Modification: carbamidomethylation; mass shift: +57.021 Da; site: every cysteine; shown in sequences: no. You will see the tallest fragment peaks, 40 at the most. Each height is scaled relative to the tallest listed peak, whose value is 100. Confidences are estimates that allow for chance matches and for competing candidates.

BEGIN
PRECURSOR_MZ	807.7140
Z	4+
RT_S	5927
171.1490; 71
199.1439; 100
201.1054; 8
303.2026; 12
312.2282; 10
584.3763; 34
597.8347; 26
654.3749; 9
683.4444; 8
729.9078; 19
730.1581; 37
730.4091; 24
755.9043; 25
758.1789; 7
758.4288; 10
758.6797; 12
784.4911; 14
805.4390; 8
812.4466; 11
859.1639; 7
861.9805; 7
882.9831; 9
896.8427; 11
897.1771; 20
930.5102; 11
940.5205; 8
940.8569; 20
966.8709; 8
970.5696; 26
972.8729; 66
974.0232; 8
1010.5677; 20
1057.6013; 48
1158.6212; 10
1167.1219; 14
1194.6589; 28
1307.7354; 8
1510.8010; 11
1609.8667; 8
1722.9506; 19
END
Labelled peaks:
| m/z | ion |
|---|---|
| 199.1439 | b2 |
| 171.1490 | a2 |
| 972.8729 | y27^3 |
| 1057.6013 | y10 |
| 730.1581 | y27^4 isotope |
| 584.3763 | y6 |
| 1194.6589 | y11 |
| 970.5696 | y9 |
| 597.8347 | y11^2 |
| 730.4091 | y27^4 2nd isotope |
| 897.1771 | y25^3 isotope |
| 1010.5677 | y28^3 |
| 940.8569 | y26^3 isotope |
| 729.9078 | y27^4 |
| 784.4911 | y8 |
| 758.6797 | y28^4 2nd isotope |
| 303.2026 | y3 |
| 896.8427 | y25^3 |
| 758.4288 | y28^4 isotope |
| 312.2282 | b3 |
| 882.9831 | y17^2 |
| 683.4444 | y7 |
| 940.5205 | y26^3 |
| 1307.7354 | y12 |
| 758.1789 | y28^4 |
Top candidate: VVLPMNSQIRILVTAADVIHSWTVPALGVK 90%
Modified residues: none
Calculated mass: 3226.8264 Da
Precursor error: +0.1 ppm
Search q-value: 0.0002
Measured neutral mass: 3226.827 Da
Order not shown by the fragments: N6-V13, T14-V18, P25-L27, G28-K30

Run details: The biological material was derived from Drosophila melanogaster. Sample details: material: ovary; extract: streptavidin-enriched biotinylated peptides. The digest was prepared with trypsin. Instrument = Orbitrap Eclipse; fragmentation = HCD.